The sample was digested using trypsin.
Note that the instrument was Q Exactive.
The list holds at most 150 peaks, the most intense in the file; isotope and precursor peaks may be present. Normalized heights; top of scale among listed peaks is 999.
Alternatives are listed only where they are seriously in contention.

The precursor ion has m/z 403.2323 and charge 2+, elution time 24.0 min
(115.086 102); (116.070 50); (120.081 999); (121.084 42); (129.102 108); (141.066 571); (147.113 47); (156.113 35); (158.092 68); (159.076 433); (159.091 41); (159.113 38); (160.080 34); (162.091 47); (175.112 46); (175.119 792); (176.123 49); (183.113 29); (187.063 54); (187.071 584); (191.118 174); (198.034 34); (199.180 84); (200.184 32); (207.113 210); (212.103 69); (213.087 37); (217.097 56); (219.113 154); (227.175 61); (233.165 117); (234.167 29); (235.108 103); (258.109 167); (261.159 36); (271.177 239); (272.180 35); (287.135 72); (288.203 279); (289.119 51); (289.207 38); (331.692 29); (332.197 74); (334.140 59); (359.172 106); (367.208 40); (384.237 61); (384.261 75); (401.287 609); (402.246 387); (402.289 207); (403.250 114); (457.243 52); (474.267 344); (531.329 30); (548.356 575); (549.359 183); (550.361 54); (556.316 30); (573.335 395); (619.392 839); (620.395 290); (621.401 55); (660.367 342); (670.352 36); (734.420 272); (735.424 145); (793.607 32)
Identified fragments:
- 175.119: y1
- 288.203: y2
- 401.287: y3
- 548.356: y4
- 619.392: y5
- 734.420: y6
- 187.071: b2
- 258.109: b3
- 158.092: y1-NH3
- 271.177: y2-NH3
- 384.261: y3-NH3
- 531.329: y4-NH3
- 159.076: a2
- 191.118: int AF-CO
- 199.180: int II-CO
- 219.113: int AF
- 227.175: int II
- 233.165: int FI-CO
- 261.159: int FI
- 332.197: int AFI
- 334.140: int DAF
- 120.081: F immonium
- 121.084: F immonium isotope
- 160.080: a2 isotope
- 176.123: y1 isotope
- 234.167: int FI-CO isotope
- 272.180: y2-NH3 isotope
- 289.207: y2 isotope
- 402.289: y3 isotope
- 549.359: y4 isotope
- 550.361: y4 2nd isotope
- 620.395: y5 isotope
- 621.401: y5 2nd isotope
- 735.424: y6 isotope
Match: ADAFIIR
ID confidence: 99%
PTMs: none
Elemental formula: C37H60N10O10
Calculated monoisotopic mass: 804.4494 Da
Explained intensity: 67%
Bond coverage: 6 of 6